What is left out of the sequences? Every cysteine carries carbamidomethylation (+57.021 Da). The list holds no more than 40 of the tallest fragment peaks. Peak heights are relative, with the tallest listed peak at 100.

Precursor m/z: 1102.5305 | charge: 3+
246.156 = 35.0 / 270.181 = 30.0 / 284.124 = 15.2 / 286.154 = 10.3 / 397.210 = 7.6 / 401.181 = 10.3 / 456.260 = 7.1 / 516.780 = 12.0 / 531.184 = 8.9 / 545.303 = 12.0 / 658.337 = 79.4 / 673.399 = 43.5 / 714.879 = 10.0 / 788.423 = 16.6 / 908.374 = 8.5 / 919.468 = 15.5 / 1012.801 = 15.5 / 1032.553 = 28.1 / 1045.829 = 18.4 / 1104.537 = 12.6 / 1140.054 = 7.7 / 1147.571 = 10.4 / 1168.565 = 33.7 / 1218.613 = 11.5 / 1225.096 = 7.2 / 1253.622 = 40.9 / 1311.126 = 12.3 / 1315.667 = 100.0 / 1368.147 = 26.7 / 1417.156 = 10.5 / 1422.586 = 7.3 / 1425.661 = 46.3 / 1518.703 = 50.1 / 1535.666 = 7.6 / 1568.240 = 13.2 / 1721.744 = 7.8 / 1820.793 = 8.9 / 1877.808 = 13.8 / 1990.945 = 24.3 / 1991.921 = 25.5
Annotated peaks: {"246.156": "y2 +AR", "545.303": "y5 +AVE", "673.399": "y6 +K", "788.423": "y7 +D", "919.468": "y8 +M", "1032.553": "y9 +L", "516.780": "y9^2+", "1147.571": "y10 +D", "1218.613": "y11 +A", "1315.667": "y12 +P", "658.337": "y12^2+", "714.879": "y13^2+ +I", "1104.537": "y19^2+", "1140.054": "y20^2+ +A", "1168.565": "y21^2+ +G", "1225.096": "y22^2+ +L", "1253.622": "y23^2+ +G", "1311.126": "y24^2+ +D", "1368.147": "y25^2+ +N", "1425.661": "y26^2+ +D", "1518.703": "y27^2+ +W", "1012.801": "y27^3+", "1568.240": "y28^2+ +V", "1045.829": "y28^3+", "270.181": "b3 +AVV", "456.260": "b4 +W", "1877.808": "b17", "1417.156": "y26-NH3^2+", "284.124": "PAD internal", "286.154": "VW internal", "397.210": "IPAD internal", "401.181": "VWD internal", "531.184": "WDND internal"}
Candidate peptides:
#1 AVVWDNDGLGASYRDEEIPADLMDKAVEAR (secure, 99%)
Mods: none
Elemental formula: C142H221N39O50S
Calculated mass: 3304.5670 Da
Share of listed intensity explained: 90%
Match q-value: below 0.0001
Stretches of unproven order: A1-V2, S12-E17, A26-E28, A29-R30

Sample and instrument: The biological material was derived from Caulobacter vibrioides. Conditions of this sample: strain: NA1000 derivative; material: cells; extract: anti-FLAG co-immunoprecipitation after formaldehyde crosslinking. Peptides were generated by digestion with trypsin. Acquisition: HCD on Q Exactive Plus.